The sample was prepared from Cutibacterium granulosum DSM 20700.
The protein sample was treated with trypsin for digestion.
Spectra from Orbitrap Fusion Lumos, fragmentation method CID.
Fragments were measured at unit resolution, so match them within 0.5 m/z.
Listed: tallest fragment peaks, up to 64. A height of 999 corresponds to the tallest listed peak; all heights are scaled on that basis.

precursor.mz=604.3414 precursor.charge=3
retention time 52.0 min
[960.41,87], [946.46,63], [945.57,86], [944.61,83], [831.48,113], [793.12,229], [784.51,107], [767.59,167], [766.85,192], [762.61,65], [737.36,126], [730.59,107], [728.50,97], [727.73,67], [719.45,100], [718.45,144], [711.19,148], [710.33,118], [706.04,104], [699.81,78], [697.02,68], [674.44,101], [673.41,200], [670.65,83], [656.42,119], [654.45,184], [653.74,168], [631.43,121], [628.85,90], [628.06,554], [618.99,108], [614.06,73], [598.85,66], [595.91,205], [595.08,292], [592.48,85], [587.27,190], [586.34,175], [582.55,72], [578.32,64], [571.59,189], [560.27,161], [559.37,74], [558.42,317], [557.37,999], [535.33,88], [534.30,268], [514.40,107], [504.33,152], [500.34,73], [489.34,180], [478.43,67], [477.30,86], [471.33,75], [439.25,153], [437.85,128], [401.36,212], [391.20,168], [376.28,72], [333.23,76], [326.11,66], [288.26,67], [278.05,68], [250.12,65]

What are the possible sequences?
{"KILDEGQAGDNIGVLLR": "firm"}

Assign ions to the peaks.
288.26: y2+
401.36: y3+
500.34: y4+
557.37: y5+
670.65: y6+
578.32: y11++
571.59: b11++
628.06: b12++
706.04: b14++
762.61: b15++
618.99: b12-H2O++
697.02: b14-H2O++
514.40: b10++ or y10++
656.42: b6+ or b13++
784.51: y7+ or b7+
558.42: y5+ isotope